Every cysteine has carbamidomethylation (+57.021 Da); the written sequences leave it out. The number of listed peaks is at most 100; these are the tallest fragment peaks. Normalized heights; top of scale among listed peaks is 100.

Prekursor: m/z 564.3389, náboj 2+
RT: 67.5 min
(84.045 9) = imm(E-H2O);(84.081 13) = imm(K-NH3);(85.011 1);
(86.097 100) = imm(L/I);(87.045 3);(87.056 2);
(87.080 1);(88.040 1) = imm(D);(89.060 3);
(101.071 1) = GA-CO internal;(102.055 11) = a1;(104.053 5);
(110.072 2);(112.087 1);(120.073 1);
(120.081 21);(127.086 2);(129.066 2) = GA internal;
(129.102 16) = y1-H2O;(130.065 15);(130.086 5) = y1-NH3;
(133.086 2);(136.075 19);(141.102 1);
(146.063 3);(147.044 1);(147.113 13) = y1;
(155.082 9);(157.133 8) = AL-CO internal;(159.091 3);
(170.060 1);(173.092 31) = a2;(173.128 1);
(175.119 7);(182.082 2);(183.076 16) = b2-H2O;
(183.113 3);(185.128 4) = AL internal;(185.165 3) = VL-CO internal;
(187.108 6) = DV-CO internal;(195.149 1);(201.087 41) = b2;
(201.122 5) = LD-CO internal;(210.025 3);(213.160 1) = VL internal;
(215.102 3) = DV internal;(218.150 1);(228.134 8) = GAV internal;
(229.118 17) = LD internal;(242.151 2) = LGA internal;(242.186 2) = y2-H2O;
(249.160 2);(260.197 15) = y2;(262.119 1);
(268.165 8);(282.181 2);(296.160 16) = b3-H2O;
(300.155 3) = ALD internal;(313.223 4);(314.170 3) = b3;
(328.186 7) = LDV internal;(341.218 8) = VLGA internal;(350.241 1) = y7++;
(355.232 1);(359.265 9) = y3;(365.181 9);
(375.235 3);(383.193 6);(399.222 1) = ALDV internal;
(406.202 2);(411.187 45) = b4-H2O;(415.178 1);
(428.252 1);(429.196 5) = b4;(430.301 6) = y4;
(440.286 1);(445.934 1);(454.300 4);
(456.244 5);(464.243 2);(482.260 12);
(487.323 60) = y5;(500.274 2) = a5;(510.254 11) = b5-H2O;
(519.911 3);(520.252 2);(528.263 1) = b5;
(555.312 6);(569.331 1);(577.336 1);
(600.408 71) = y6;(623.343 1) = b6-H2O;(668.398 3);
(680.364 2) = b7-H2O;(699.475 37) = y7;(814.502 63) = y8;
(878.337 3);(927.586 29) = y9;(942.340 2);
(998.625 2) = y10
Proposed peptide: EALDVLGAVLK
How sure: near certain
Competing matches: n/a
Elemental formula: C51H90N12O16 | Theoretical neutral mass: 1126.6598 Da | Precursor mass error: +3.1 ppm | Cleavages seen: 10 of 10 | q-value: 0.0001 | From protein: Small ribosomal subunit protein mS27 (MRPS27, Q92552) | Residues: 278-288 | Residues the ladder does not order: none

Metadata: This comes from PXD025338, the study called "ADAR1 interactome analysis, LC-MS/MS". The sample was taken from Homo sapiens. The sample: strain: HEK-293T; material: cells. The digestion used trypsin. Acquisition: HCD on Q Exactive.